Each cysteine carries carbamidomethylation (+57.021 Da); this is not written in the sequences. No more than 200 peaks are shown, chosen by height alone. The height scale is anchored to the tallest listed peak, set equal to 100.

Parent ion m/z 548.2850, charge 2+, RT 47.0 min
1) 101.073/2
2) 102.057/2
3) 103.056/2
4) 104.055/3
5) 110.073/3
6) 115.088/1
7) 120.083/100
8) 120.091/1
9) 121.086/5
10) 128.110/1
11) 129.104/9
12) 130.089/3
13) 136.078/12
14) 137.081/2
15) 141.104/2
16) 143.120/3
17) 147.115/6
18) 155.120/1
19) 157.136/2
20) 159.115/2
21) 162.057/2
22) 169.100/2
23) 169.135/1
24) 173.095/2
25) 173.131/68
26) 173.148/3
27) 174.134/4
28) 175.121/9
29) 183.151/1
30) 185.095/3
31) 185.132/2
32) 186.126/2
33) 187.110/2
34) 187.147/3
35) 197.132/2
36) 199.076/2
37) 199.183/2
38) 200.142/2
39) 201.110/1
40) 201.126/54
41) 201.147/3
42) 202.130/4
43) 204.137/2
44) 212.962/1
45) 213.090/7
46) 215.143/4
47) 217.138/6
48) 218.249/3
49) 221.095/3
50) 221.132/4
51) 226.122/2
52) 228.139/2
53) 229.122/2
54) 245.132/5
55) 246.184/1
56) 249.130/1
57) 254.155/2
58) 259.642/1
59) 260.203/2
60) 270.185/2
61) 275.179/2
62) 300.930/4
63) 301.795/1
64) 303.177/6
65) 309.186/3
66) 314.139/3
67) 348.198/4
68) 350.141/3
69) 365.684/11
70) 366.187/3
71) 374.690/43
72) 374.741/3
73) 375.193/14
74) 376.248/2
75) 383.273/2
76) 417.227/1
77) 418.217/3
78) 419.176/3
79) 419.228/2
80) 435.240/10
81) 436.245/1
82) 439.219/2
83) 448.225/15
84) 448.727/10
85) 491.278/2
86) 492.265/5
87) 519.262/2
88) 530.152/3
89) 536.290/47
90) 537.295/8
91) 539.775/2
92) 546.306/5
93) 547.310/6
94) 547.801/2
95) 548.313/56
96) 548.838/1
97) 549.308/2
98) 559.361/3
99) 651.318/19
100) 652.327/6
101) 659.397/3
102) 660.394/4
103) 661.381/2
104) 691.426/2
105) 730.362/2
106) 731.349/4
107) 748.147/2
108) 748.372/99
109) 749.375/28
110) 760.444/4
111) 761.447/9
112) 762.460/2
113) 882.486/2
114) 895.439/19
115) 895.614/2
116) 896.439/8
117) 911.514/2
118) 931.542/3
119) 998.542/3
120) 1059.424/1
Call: SLFPDTPYR [99%]
Mods: none | Chemical formula: C51H74N12O15 | Calculated mass: 1094.5397 Da | Mass error: +14.4 ppm | Intensity explained: 71% | Bond coverage: 6 of 8 | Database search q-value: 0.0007 | Measured neutral mass: 1094.555 Da | Stretches of unproven order: S1-L2, P7-Y8
Annotation: 120.083: imm F, 121.086: imm F isotope, 136.078: imm Y, 137.081: imm Y isotope, 173.131: a2, 174.134: a2 isotope, 175.121: y1, 185.095: int. PD-CO, 201.126: b2, 202.130: b2 isotope, 213.090: int. PD, 217.138: int. FP-CO, 245.132: int. FP, 259.642: y4-H2O^2+, 314.139: int. PDT, 348.198: b3, 365.684: y6-H2O^2+, 366.187: y6-H2O^2+ isotope, 374.690: y6^2+, 375.193: y6^2+ isotope, 417.227: y3-H2O, 418.217: y3-NH3, 435.240: y3, 436.245: y3 isotope, 439.219: y7-H2O^2+, 448.225: y7^2+, 448.727: y7^2+ isotope, 519.262: y4-NH3, 536.290: y4, 537.295: y4 isotope, 539.775: precursor-NH3^2+, 651.318: y5, 652.327: y5 isotope, 730.362: y6-H2O, 731.349: y6-NH3, 748.372: y6, 749.375: y6 isotope, 895.439: y7, 896.439: y7 isotope

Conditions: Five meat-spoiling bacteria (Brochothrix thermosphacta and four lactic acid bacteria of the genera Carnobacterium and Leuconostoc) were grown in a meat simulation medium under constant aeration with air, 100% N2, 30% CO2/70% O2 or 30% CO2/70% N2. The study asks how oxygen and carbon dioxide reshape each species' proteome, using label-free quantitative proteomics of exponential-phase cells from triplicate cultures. Proteolysis was carried out with trypsin. Note that the data were acquired on Q Exactive HF-X with HCD fragmentation.